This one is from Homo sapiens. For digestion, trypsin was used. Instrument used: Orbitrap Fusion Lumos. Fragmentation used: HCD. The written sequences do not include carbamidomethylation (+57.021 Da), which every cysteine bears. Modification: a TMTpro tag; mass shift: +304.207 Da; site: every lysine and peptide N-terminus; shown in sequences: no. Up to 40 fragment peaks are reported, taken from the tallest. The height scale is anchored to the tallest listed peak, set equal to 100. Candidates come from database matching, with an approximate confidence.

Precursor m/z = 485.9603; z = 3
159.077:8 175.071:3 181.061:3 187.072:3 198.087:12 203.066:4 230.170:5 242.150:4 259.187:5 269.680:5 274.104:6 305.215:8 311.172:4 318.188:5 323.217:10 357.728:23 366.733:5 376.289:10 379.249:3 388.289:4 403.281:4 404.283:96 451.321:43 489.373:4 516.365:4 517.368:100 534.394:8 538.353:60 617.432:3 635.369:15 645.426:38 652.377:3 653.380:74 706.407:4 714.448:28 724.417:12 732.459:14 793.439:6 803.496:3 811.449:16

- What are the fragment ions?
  {"159.08": "int SA", "175.07": "int DS-CO", "187.07": "int AD", "203.07": "int DS", "242.15": "int IQ", "269.68": "y2²⁺", "274.10": "int SAD", "305.22": "tag ion", "318.19": "y3-H2O²⁺", "376.29": "a1", "404.28": "b1", "451.32": "y1", "489.37": "a2", "517.37": "b2", "538.35": "y2", "617.43": "a3", "635.37": "y3-H2O", "645.43": "b3", "653.38": "y3", "706.41": "y4-H2O", "714.45": "b4-H2O", "724.42": "y4", "732.46": "b4", "793.44": "y5-H2O", "803.50": "b5", "811.45": "y5"}

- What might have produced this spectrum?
  1. VIQSADSK, probability 99%

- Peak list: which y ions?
  y1, y2, y3, y4 and y5.

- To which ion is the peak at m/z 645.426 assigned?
  That peak, m/z 645.426, is b3: the first 3 residues (VIQ), charge 1+.

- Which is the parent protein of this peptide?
  Importin-5 (IPO5, O00410), residues 954 to 961.